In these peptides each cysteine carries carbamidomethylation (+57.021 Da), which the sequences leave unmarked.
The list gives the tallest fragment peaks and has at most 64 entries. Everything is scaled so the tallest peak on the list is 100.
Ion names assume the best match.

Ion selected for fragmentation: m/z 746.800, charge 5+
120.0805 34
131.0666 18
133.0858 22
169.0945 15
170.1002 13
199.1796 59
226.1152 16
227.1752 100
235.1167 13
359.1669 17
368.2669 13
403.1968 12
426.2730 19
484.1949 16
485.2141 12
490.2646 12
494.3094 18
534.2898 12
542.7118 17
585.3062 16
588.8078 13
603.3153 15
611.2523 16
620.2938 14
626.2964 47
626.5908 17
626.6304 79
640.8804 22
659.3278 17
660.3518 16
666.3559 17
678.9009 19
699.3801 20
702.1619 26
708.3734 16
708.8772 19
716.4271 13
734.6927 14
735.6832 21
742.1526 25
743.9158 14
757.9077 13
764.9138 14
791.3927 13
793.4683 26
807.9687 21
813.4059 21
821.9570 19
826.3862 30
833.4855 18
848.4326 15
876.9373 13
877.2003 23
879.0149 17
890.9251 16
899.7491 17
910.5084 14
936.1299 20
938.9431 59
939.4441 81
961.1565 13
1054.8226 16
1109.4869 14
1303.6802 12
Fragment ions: 227.1752: b2, 939.4441: y15²⁺ isotope, 626.6304: y15³⁺ isotope, 938.9431: y15²⁺, 199.1796: a2, 626.2964: y15³⁺, 120.0805: imm. F, 826.3862: y13²⁺, 793.4683: y6, 640.8804: b12²⁺, 494.3094: y4, 659.3278: y16³⁺, 484.1949: MSQH internal, 490.2646: KDFV internal, 403.1968: MVTA internal
Plausible peptides:
1. ILIPALMVTAEKDFVLVPQMSQHMEDWIPHLK: low, 60%
2. anything else: low, 40%
Measured neutral mass: 3728.964 Da

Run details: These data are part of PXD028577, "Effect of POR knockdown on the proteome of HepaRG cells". Taxonomy: Homo sapiens. The sample: strain: HepaRG; material: differentiated HepaRG cells; genotype: vector control. The protease used was trypsin. The instrument used was 6550 iFunnel Q-TOF LC/MS.